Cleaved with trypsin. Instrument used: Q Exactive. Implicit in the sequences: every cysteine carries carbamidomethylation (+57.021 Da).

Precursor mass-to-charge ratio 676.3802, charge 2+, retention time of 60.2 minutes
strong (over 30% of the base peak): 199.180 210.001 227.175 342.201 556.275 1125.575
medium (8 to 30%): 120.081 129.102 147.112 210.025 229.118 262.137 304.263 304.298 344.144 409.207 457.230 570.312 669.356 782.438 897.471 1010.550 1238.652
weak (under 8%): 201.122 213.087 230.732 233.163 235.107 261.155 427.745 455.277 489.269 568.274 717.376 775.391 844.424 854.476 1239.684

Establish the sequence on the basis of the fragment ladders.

The precursor appears at m/z 676.3802 with charge 2+; its neutral mass is 1350.746 Da.

The y series is read from the C-terminus and starts from water plus a proton (19.018):
y1 147.112: +128.094 = K
y2 262.137: +115.025 = D
y3 409.207: +147.070 = F
y4 556.275: +147.068 = F
y5 669.356: +113.081 = L/I
y6 782.438: +113.082 = L/I
y7 897.471: +115.033 = D
y8 1010.550: +113.079 = L/I
y9 1125.575: +115.025 = D
y10 1238.652: +113.077 = L/I
Whole peptide (MH+) minus the last y ion: 113.10 = L/I

b ladder (N-terminus first), start = proton (1.007):
b2 227.175: +226.168 = perhaps L/I + L/I
b3 342.201: +115.026 = D
b4 455.277: +113.076 = L/I
b5 570.312: +115.035 = D

Peptide: LLDLDLLFFDK | calculated mass: 1350.744 Da. The masses do not tell L from I, so that choice is not read from the ladders.

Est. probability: 99%
Ions assigned:
147.112: y(1)
262.137: y(2)
409.207: y(3)
556.275: y(4)
669.356: y(5)
782.438: y(6)
897.471: y(7)
1010.550: y(8)
1125.575: y(9)
1238.652: y(10)
227.175: b(2)
342.201: b(3)
455.277: b(4)
570.312: b(5)
129.102: y(1)-H2O
199.180: a(2)
201.122: internal LD-CO
229.118: internal LD
344.144: internal DLD
457.230: internal LDLD
489.269: internal DLLF
120.081: F immonium